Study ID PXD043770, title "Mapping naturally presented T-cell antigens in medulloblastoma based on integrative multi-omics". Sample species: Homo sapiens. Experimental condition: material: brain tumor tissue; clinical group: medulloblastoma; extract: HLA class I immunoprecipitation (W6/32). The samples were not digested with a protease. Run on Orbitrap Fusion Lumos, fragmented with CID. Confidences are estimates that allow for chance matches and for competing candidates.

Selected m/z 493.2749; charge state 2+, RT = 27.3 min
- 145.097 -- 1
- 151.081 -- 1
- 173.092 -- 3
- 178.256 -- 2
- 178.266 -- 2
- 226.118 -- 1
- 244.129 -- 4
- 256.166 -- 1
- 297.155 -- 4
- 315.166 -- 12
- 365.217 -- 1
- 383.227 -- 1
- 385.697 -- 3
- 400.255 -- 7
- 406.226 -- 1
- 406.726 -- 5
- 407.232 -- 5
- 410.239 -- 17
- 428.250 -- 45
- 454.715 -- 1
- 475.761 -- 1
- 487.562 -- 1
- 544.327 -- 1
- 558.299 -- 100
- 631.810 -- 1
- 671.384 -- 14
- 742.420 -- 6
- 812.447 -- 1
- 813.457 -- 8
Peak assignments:
558.299,y5
428.250,b5
410.239,b5-H2O
671.384,y6
315.166,b4
813.457,y8
400.255,a5
742.420,y7
407.232,y8++
297.155,b4-H2O
244.129,b3
173.092,b2
145.097,a2
256.166,AAI internal
383.227,AIPT internal
226.118,b3-H2O
Ranked matches:
* TAAAIPTNAR, probability 90%
Molecular formula: C41H72N14O14 | Intensity explained: 91% | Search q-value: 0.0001 | From protein: SPARC-like protein 1 (SPARCL1, Q14515) | Location: 13-22 | Neutral mass: 984.535 Da | Stretches of unproven order: T1-A2, P6-R10